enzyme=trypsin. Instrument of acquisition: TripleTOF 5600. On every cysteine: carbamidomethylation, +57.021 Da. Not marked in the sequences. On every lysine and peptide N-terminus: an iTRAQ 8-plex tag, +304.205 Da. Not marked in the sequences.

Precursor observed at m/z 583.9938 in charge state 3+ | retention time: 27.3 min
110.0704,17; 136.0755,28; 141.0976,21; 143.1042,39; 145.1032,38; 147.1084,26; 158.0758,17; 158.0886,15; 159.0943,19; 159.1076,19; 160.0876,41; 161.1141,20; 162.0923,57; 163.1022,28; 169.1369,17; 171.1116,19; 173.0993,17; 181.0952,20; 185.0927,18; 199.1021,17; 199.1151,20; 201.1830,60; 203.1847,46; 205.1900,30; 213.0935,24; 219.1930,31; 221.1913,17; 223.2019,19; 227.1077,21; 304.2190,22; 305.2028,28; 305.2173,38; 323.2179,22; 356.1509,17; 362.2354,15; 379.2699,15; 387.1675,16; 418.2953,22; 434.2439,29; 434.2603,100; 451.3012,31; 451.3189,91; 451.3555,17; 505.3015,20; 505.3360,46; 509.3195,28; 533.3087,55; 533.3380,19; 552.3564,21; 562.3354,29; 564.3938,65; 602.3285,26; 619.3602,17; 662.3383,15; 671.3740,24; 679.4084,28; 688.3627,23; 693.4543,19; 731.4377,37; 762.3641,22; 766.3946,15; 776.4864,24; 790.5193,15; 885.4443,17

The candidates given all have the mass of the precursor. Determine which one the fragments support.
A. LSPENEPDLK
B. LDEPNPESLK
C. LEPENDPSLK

A.

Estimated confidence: firm, 99%
Peak labels: b1 at 418.2953, y1 at 451.3189, b2 at 505.3360, y2 at 564.3938, b4 at 731.4377, y4 at 776.4864